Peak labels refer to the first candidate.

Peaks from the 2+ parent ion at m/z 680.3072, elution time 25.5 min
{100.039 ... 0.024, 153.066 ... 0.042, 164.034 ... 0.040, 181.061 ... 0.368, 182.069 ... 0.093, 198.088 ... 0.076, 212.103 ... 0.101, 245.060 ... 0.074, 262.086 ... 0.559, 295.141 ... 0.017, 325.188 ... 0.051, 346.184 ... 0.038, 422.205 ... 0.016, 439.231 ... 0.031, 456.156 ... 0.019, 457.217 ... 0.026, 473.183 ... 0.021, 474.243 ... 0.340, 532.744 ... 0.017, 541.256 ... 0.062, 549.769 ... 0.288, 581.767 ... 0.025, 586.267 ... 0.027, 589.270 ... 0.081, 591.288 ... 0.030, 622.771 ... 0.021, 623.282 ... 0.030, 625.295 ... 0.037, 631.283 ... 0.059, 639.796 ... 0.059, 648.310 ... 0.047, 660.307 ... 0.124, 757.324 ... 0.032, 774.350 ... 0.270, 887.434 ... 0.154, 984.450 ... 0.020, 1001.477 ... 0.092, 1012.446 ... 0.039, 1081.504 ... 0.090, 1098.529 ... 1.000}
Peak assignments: b(2)-CH4SO = 198.09 | PN internal = 212.10 | b(2)-NH3 = 245.06 | b(2) = 262.09 | b(3)-CH4SO = 295.14 | PNL internal = 325.19 | y(3) = 346.18 | PNLN internal = 439.23 | b(4)-NH3 = 456.16 | y(4)-NH3 = 457.22 | b(4) = 473.18 | y(4) = 474.24 | y(10)-NH3^2+ = 541.26 | y(10)^2+ = 549.77 | b(5) = 586.27 | y(5) = 589.27 | y(11)-CH4SO^2+ = 591.29 | y(11)^2+ = 623.28 | PNLNAD internal = 625.30 | p-CH4SO^2+ = 648.31 | y(6) = 660.31 | y(7)-NH3 = 757.32 | y(7) = 774.35 | y(8) = 887.43 | y(9)-NH3 = 984.45 | y(9) = 1001.48 | y(10)-NH3 = 1081.50 | y(10) = 1098.53
Sequence: NM[+15.9949]PNLNADQRNG
Confidence in the match: 99%
Not ruled out: none found
Modifications: oxidation on M2 | Calculated mass: 1358.5997 Da | Precursor mass error: +0.1 ppm | Explained intensity: 82% | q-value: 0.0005 | Precursor neutral mass: 1358.600 Da

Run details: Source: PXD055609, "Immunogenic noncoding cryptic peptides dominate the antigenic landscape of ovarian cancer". The sample was prepared from Homo sapiens. Tumor tissue or ascites cells lysed in detergent buffer, precleared on Protein A-Sepharose, HLA class I-peptide complexes immunoaffinity-enriched, peptides eluted with 1% TFA and C18 stage-tip purified; LC-MS/MS on Orbitrap Eclipse, searched against RNA-seq-derived noncoding database. The experiment did not involve protease digestion of the sample. Mass spectrometer: Orbitrap Eclipse. Fragmentation method: HCD.